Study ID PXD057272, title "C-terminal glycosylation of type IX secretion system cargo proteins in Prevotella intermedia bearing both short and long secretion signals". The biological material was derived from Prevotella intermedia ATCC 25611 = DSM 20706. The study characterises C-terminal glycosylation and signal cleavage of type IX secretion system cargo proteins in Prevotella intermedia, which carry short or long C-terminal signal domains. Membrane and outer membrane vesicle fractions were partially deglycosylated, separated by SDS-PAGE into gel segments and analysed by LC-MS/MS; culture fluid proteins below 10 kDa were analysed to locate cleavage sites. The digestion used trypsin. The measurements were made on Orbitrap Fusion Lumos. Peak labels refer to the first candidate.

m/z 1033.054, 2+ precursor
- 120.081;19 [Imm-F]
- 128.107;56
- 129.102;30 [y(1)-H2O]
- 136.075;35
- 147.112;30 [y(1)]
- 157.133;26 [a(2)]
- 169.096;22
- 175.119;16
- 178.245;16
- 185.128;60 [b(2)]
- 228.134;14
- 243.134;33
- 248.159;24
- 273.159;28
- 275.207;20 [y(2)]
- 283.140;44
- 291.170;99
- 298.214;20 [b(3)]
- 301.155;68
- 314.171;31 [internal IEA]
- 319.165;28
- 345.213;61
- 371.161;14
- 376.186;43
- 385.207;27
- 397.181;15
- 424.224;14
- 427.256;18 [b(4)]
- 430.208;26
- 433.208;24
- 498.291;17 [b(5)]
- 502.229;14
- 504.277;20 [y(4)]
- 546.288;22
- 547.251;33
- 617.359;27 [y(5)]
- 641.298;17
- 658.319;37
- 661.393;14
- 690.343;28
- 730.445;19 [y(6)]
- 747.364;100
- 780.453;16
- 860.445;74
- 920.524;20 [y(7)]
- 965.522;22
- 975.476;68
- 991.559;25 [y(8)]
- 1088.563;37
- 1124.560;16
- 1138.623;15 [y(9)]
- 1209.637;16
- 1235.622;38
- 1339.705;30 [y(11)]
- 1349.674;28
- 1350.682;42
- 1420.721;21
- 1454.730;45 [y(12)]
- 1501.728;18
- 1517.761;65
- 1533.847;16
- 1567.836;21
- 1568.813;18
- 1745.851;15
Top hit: AIIEALDNSFAW(+3.99)LLNDKK, probability 0.90
Modifications: oxidation to kynurenine on W12
Formula: C94H149N23O29
Theoretical neutral mass: 2064.0892 Da
Bonds covered: 14 of 17
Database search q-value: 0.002
From protein: Glucose-6-phosphate isomerase (pgi, A0A2G9IE43)
Residues: 90-107
Species: Prevotella intermedia
Observed mass: 2064.093 Da